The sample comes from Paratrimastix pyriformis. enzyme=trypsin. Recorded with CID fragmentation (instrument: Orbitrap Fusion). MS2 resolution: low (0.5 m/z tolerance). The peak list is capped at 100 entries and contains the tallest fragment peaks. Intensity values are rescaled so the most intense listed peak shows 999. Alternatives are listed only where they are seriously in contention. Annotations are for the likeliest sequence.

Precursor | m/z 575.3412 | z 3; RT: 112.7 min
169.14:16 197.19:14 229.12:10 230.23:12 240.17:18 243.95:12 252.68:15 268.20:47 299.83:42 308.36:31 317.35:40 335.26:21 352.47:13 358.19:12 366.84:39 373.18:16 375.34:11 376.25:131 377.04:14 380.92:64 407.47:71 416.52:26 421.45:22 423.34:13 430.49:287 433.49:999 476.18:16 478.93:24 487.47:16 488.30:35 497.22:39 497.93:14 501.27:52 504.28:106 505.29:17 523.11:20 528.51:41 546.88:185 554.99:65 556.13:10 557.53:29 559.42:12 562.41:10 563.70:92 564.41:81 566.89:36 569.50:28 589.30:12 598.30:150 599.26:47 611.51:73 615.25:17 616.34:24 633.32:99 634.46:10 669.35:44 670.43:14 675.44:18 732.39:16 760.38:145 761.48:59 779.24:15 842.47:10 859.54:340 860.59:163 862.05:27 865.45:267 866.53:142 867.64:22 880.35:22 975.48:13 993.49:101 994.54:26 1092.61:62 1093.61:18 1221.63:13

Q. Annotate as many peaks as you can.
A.
  501.27 y5+
  598.30 y6+
  299.83 y6++
  669.35 y7+
  335.26 y7++
  865.45 y9+
  433.49 y9++
  760.38 b5+
  859.54 b6+
  430.49 b6++
  478.93 b7++
  528.51 b8++
  563.70 b9++
  554.99 b9-H2O++
  599.26 y6+ M+1
  670.43 y7+ M+1
  761.48 b5+ M+1
  860.59 b6+ M+1
  866.53 y9+ M+1

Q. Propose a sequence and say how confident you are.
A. [TMT6plex]-VFINGVPVAPGAPTR (prob. 0.99)

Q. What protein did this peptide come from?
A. Uncharacterized protein (PAPYR_4180, A0ABQ8UNA8), residues 33 to 47.

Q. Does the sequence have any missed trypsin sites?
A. No, none.

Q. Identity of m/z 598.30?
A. It is y6+ at m/z 598.30: the last 6 residues (PGAPTR), charge 1+.